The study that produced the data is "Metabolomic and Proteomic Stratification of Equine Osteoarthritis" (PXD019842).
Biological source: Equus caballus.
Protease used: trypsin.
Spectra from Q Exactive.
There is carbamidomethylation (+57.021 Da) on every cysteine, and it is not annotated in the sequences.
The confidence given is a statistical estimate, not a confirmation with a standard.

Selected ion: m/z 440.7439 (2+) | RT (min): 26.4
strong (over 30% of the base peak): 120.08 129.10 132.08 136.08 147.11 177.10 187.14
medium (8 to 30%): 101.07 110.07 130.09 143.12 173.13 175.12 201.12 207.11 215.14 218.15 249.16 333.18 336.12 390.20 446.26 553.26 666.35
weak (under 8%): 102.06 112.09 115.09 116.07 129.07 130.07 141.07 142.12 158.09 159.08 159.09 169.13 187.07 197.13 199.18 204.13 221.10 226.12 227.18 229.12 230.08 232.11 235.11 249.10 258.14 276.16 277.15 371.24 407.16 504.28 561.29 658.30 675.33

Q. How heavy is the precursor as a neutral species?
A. The calculation (m/z − 1.00728) × 2 returns 879.473 Da.

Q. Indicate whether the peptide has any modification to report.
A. Yes, it bears deamidation on N7.

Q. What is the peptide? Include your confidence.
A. {"TLIYGAN[+0.9840]K": 0.95}

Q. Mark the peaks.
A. 129.10 -> y1-H2O | 130.09 -> y1-NH3 | 136.08 -> Imm-Y | 147.11 -> y1 | 187.14 -> a2 | 197.13 -> b2-H2O | 215.14 -> b2 | 333.18 -> y3 | 390.20 -> y4 | 407.16 -> int(YGAN[+0.9840]) | 553.26 -> y5 | 666.35 -> y6

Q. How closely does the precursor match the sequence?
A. Taking 440.7424 as the calculated m/z, the error equals +3.5 ppm.